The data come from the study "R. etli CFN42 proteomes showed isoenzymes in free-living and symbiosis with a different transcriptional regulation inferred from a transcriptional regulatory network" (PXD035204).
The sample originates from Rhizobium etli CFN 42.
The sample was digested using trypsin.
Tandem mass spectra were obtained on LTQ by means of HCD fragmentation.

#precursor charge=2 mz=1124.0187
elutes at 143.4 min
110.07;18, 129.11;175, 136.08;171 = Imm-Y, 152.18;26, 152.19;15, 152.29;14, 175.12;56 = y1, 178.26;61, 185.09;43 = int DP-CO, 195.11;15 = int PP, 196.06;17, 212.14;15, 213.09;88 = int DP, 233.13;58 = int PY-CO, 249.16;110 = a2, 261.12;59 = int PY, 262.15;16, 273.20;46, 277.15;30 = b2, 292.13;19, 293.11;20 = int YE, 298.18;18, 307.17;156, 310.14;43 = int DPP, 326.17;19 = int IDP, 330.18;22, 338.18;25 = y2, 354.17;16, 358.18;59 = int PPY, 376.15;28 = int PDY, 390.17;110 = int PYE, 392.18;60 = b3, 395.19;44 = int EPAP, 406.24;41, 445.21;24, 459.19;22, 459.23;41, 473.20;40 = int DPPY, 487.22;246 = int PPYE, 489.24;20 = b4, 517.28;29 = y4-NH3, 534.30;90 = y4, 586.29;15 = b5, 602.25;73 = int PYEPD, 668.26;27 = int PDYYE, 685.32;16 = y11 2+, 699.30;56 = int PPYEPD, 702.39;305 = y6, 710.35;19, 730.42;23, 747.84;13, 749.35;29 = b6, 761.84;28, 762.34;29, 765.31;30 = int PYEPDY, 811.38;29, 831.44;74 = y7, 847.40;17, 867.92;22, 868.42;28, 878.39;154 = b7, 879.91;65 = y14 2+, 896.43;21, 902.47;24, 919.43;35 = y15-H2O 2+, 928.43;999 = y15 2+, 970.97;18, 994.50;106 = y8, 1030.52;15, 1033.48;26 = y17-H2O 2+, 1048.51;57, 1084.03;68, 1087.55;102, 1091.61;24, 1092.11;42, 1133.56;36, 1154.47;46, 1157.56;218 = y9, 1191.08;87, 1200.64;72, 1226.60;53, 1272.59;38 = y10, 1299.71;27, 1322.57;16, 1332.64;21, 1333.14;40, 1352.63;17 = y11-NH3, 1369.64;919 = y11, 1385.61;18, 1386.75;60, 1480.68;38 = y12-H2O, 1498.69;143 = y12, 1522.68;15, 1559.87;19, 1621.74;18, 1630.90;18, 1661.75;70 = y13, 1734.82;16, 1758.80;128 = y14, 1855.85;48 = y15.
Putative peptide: YIDPPYEPDYYEPAPVYR
How sure: confident
PTMs: none
Molecular formula: C108H143N21O32
Calculated monoisotopic mass: 2246.0208 Da
Matched intensity: 73%
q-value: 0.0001
From protein: Lectin-like protein BA14k (RHE_CH03006, Q2K5W3)
Neutral mass: 2246.023 Da
Order not fixed by the main ion series: Y1-I2, P13-A14, P15-V16